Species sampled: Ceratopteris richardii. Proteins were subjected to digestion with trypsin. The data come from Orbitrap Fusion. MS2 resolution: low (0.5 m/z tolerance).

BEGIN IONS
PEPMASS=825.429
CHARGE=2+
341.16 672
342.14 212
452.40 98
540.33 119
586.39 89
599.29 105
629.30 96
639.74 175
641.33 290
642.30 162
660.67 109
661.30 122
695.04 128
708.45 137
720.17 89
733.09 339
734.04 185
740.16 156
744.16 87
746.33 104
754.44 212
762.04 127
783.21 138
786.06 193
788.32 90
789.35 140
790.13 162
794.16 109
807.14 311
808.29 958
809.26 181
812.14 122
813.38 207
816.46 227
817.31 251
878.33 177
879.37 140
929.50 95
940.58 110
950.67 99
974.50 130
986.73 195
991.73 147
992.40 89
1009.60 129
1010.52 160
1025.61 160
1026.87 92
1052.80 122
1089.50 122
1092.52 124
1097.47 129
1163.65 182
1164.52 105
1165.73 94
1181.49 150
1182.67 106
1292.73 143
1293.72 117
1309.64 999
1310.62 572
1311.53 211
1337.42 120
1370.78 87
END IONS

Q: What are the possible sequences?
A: SFYEANLALTAQPPK
P(correct): 0.99

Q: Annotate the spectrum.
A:
1309.64 b12
341.16 y3
1310.62 b12 M+1
641.33 y6
816.46 precursor-H2O++
754.44 y7
1163.65 b11-H2O
878.33 b8-H2O
642.30 y6 M+1
1181.49 b11
708.45 y13++
1009.60 b9
1092.52 b10-H2O
540.33 y5
1182.67 b11 M+1
992.40 b9-NH3

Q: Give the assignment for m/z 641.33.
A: Identity of m/z 641.33: y6 - the last 6 residues (TAQPPK), charge 1+.

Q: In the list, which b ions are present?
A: b9, b11 and b12.